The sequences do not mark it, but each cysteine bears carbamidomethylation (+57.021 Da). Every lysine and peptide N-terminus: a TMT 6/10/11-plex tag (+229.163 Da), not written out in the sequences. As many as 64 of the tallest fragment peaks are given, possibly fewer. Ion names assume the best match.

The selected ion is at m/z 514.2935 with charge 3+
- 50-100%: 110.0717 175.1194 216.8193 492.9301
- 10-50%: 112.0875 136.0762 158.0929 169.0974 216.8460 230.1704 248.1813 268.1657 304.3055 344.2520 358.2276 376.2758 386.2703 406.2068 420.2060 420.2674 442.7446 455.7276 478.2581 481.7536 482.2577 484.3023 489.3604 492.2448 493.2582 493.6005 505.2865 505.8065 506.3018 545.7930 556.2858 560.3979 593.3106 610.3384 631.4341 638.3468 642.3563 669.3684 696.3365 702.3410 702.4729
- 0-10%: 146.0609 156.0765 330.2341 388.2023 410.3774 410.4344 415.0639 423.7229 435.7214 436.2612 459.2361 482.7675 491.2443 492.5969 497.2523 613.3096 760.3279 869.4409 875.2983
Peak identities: [(376.2758, "y1"), (489.3604, "y2"), (560.3979, "y3"), (631.4341, "y4"), (702.4729, "y5"), (420.2674, "y6++"), (478.2581, "b2"), (702.3410, "b4"), (420.2060, "b5++"), (455.7276, "b6++"), (491.2443, "b7++"), (638.3468, "b4-CH4SO"), (110.0717, "H immonium"), (230.1704, "cleaved tag")]
Suggested sequence: TM(ox)SHHAAALK
Certainty: 99%
PTMs: oxidation on M2
Molecular formula: C61[13C]8H115N17[15N]2O18S
Precursor mass error: -0.7 ppm
Explained intensity: 30%
Protein match: Dual E2 ubiquitin-conjugating enzyme/E3 ubiquitin-protein ligase BIRC6 (Birc6, A0A0G2JZ53)
Precursor neutral mass: 1539.859 Da
Order taken from the database: T1-M2, S3-H4

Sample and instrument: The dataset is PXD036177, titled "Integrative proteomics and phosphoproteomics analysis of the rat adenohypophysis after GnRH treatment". Species of origin: Rattus norvegicus. Sample details: material: adenohypophysis; multiplexed conditions: negative control and GnRH (gonadorelin) treated. Enzymatic digestion was performed using trypsin. Acquired on Q Exactive HF with HCD.